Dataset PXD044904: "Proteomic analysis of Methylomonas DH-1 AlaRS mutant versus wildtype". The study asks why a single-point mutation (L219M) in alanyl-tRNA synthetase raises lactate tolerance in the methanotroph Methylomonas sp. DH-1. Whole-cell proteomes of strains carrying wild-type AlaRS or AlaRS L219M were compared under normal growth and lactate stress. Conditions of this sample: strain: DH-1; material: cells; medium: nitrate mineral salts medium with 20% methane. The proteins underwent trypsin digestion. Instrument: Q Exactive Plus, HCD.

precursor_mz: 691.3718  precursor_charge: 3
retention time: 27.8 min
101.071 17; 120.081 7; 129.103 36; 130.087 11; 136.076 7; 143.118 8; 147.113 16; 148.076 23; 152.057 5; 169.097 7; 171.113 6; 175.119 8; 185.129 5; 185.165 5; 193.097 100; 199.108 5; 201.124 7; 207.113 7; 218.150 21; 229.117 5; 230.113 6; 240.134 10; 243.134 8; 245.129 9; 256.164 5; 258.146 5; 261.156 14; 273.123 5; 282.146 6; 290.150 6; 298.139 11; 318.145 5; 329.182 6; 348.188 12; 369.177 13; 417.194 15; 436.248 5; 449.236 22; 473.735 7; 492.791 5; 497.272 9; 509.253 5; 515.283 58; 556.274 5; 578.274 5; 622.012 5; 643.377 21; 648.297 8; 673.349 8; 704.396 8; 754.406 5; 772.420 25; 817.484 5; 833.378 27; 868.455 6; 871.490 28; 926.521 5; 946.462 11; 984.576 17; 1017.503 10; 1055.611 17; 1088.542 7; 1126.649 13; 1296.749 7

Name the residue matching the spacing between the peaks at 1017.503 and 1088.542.
The observed gap, 71.039, agrees with the residue mass of alanine (A), 71.037.

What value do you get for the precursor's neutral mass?
2071.094 Da, where the mass equals 3 times (m/z − 1.00728).

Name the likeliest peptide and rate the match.
1) [+57.0215]-YPTTQQGLAALVEKPAEAK: 0.85
2) something unlisted: 0.15

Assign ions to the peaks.
101.071 immonium Q, 129.103 y1-H2O, 130.087 y1-NH3, 136.076 immonium Y, 143.118 internal GL-CO, 147.113 y1, 169.097 internal PA, 171.113 internal GL, 185.129 internal LA, 193.097 a1, 199.108 internal PT, 201.124 y2-NH3, 218.150 y2, 229.117 internal VE, 230.113 internal TQ, 256.164 internal LAA, 258.146 y5 2+, 290.150 a2, 298.139 internal PAE, 318.145 b2, 329.182 y3-H2O, 369.177 internal PAEA, 436.248 y8 2+, 492.791 y9 2+, 497.272 y5-H2O, 515.283 y5, 556.274 internal PTTQQ, 643.377 y6, 648.297 b5, 704.396 y14-NH3 2+, 754.406 y7-H2O, 772.420 y7, 833.378 b7, 871.490 y8, 926.521 y18 2+, 946.462 b8, 984.576 y9, 1017.503 b9, 1055.611 y10, 1088.542 b10, 1126.649 y11, 1296.749 y13

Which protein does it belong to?
Type II secretion system core protein G (A1356_20855, A0A291IJL5, Methylomonas koyamae), residues 67 to 85 (not unique: other genes encoding it, 1).